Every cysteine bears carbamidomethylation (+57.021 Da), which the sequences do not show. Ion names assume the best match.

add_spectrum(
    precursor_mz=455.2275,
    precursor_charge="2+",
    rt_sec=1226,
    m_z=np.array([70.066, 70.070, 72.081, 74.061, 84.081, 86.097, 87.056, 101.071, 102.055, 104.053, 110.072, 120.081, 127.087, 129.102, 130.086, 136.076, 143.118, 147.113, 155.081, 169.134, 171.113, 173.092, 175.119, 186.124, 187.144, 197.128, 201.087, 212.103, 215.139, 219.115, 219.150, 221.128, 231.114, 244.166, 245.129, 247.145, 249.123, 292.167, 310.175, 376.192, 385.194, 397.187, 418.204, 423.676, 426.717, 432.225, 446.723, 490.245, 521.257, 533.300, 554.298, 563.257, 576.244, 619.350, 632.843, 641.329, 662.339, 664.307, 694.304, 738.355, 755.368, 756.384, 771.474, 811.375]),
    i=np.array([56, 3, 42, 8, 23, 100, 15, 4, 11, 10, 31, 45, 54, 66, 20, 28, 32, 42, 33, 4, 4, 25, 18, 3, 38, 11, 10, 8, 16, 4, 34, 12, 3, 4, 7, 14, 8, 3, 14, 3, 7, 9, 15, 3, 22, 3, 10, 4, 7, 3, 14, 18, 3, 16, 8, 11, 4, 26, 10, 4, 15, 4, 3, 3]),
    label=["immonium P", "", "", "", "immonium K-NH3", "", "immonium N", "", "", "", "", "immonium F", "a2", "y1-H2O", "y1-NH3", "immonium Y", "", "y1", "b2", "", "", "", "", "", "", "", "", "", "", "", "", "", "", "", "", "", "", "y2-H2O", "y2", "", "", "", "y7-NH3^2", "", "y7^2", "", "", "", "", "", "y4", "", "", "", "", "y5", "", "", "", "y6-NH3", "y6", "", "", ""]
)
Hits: {"GPNSPFYK": "confident, 99%"}
PTMs: none
Theoretical neutral mass: 908.4392 Da
Explained intensity: 44%
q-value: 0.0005
Source protein: Presequence protease, mitochondrial (PSYICH_LOCUS6277, A0A9P0CNM9)
Position in protein: 359-366
Neutral mass: 908.440 Da
Order taken from the database: P5-F6

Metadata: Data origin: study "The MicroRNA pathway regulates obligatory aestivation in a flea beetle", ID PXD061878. The sample was obtained from Psylliodes chrysocephalus. Conditions of this sample: material: whole body, adult females (pool of 4). The peptides result from digestion with trypsin. MS2 spectra: HCD, acquired on Q Exactive.